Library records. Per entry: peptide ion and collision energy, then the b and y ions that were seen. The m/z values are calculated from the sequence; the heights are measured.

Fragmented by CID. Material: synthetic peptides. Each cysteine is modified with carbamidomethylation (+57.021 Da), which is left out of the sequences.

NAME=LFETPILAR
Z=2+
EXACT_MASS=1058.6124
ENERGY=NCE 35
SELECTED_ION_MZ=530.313
#,m/z,相対強度,帰属
1,799.4672,100,y7
2,569.3770,63,y5
3,261.1598,46,b2
4,491.2500,39,b4
5,670.4246,37,y6
6,390.2024,17,b3
7,473.7715,9,y8²⁺
8,246.1561,5,y2
9,359.2401,4,y3
10,472.3242,3,y4
11,814.4709,3,b7
12,946.5356,3,y8
13,175.1190,2,y1
14,285.1921,2,y5²⁺
15,400.2372,2,y7²⁺
16,701.3868,2,b6
17,885.5081,2,b8

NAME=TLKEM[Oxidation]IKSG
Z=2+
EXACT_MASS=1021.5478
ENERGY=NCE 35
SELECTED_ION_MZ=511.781
#,m/z,相対強度,帰属
1,404.7153,100,y7²⁺
2,732.3961,48,b6
3,808.4233,48,y7
4,474.2652,39,b8²⁺
5,430.7491,33,b7²⁺
6,680.3284,31,y6
7,860.4910,20,b7
8,215.1390,15,b2
9,291.1663,13,y3
10,276.1465,9,y5²⁺
11,461.2573,9,y8²⁺
12,472.2766,9,b4
13,551.2858,9,y5
14,619.3120,9,b5
15,163.0713,6,y2
16,343.2340,4,b3

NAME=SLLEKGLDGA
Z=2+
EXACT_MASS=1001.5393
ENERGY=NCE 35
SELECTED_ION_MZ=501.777
#,m/z,相対強度,帰属
1,802.4305,100,y8
2,201.1234,44,b2
3,689.3464,42,y7
4,401.7189,39,y8²⁺
5,457.2531,25,b9²⁺
6,443.2500,21,b4
7,458.2609,21,y9²⁺
8,741.4505,17,b7
9,314.2074,14,b3
10,856.4775,14,b8
11,560.3038,12,y6
12,262.1034,10,y3
13,432.2089,8,y5
14,428.7424,5,b8²⁺
15,571.3450,4,b5
16,147.0764,2,y2
17,913.4989,2,b9

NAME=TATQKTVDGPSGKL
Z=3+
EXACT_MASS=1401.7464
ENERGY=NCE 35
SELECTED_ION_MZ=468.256
#,m/z,相対強度,帰属
1,615.8381,100,y12²⁺
2,501.3031,20,y5
3,673.3515,20,y7
4,558.3246,16,y6
5,251.1552,13,y5²⁺
6,565.3142,13,y11²⁺
7,173.0921,12,b2
8,636.3331,11,b13²⁺
9,423.2218,10,b8²⁺
10,279.6659,8,y6²⁺
11,402.1983,8,b4
12,337.1794,7,y7²⁺
13,451.7325,7,b9²⁺
14,651.3566,5,y13²⁺
15,365.7083,4,b7²⁺
16,404.2504,4,y4
17,437.2375,4,y9²⁺
18,730.4094,4,b7
19,631.3409,3,b6
20,317.2183,2,y3
21,386.7136,2,y8²⁺
22,530.2933,2,b5
23,845.4363,2,b8
24,902.4578,2,b9
25,260.1969,1,y2
26,274.1397,1,b3
27,500.2589,1,b10²⁺
28,543.7749,1,b11²⁺
29,572.2856,1,b12²⁺
30,772.4199,1,y8

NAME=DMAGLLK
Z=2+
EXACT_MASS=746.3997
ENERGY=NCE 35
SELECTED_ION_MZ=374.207
#,m/z,相対強度,帰属
1,501.3395,100,y5
2,430.3024,30,y4
3,247.0747,28,b2
4,318.1118,14,b3
5,147.1128,6,y1
6,260.1969,6,y2
7,601.3014,6,b6
8,316.6936,5,y6²⁺
9,488.2173,5,b5
10,632.3800,2,y6

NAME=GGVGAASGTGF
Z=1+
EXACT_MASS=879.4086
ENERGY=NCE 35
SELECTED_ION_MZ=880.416
#,m/z,相対強度,帰属
1,539.2460,100,y6
2,658.3155,73,b9
3,667.3046,59,y8
4,715.3369,43,b10
5,468.2089,39,y5
6,823.3945,36,y10
7,766.3730,32,y9
8,500.2463,30,b7
9,413.2143,27,b6
10,557.2678,20,b8
11,610.2831,18,y7

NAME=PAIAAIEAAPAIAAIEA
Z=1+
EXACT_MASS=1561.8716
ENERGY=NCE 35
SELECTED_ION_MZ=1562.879
#,m/z,相対強度,帰属
1,808.4564,100,b9
2,1473.8312,59,b16
3,1089.6302,42,b12
4,1160.6674,39,b13
5,737.4192,36,b8
6,755.4298,23,y8
7,666.3821,15,b7
8,976.5462,13,b11
9,537.3395,6,b6
10,826.4669,6,y9
11,905.5091,3,b10
12,1344.7886,3,b15
13,897.5040,2,y10
14,1139.6306,2,y12
15,1281.7048,2,y14
16,1026.5466,1,y11
17,1394.7889,1,y15

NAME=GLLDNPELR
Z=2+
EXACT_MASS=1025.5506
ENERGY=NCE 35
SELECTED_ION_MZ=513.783
#,m/z,相対強度,帰属
1,428.7298,100,y7²⁺
2,743.3682,65,y6
3,628.3413,35,y5
4,288.2030,33,y2
5,856.4523,30,y7
6,399.2238,17,b4
7,284.1969,15,b3
8,171.1128,10,b2
9,485.2718,8,y8²⁺
10,175.1190,7,y1
11,852.4462,6,b8
12,417.2456,5,y3
13,314.6743,4,y5²⁺
14,739.3621,3,b7
15,610.3195,1,b6

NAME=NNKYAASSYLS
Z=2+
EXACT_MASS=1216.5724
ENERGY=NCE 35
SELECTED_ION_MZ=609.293
#,m/z,相対強度,帰属
1,556.7722,100,b10²⁺
2,999.4531,30,b9
3,500.2302,28,b9²⁺
4,749.3577,20,b7
5,591.2885,18,b5
6,836.3897,15,b8
7,469.2293,9,y4
8,219.1339,6,y2
9,382.1973,5,y3
10,520.2514,2,b4
11,357.1881,1,b3
12,552.2720,1,y10²⁺
13,627.2985,1,y6

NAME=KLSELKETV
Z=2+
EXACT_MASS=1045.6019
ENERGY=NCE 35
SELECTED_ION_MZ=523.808
#,m/z,相対強度,帰属
1,805.4302,100,y7
2,465.2687,77,b8²⁺
3,918.5142,65,y8
4,571.3450,42,b5
5,699.4399,37,b6
6,589.3555,34,y5
7,828.4825,25,b7
8,458.2609,24,b4
9,476.2715,22,y4
10,219.1339,21,y2
11,242.1863,21,b2
12,359.7027,14,y6²⁺
13,718.3981,10,y6
14,414.7449,6,b7²⁺
15,459.7608,6,y8²⁺
16,929.5302,5,b8
17,329.2183,4,b3
18,348.1765,4,y3

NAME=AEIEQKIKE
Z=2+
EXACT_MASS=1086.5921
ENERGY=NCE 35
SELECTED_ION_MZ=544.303
#,m/z,相対強度,帰属
1,444.2635,100,y7²⁺
2,812.4512,44,b7
3,887.5197,23,y7
4,774.4356,21,y6
5,201.0870,15,b2
6,276.1554,15,y2
7,645.3930,15,y5
8,517.3344,11,y4
9,443.2137,10,b4
10,470.7767,10,b8²⁺
11,314.1711,8,b3
12,389.2395,8,y3
13,699.3672,8,b6
14,940.5462,7,b8
15,259.1708,6,y4²⁺
16,571.2722,6,b5
17,406.7292,4,b7²⁺

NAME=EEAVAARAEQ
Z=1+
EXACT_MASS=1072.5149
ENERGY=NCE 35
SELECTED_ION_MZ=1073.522
#,m/z,相対強度,帰属
1,927.4531,100,b9
2,815.4370,75,y8
3,944.4796,42,y9
4,727.3734,18,b7
5,798.4105,18,b8
6,645.3315,4,y6
7,574.2944,3,y5
8,744.3999,3,y7
9,330.1296,1,b3
10,500.2351,1,b5
11,503.2572,1,y4
12,571.2722,1,b6

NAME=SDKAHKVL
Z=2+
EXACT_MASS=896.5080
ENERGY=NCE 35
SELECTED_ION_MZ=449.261
#,m/z,相対強度,帰属
1,383.7140,100,b7²⁺
2,348.2318,26,y6²⁺
3,334.1797,18,b6²⁺
4,667.3522,14,b6
5,231.1703,9,y2
6,539.2573,9,b5
7,567.3613,8,y5
8,359.2653,7,y3
9,496.3242,5,y4
10,402.1983,4,b4
11,405.7452,3,y7²⁺
12,766.4206,3,b7
13,331.1612,2,b3
14,695.4563,2,y6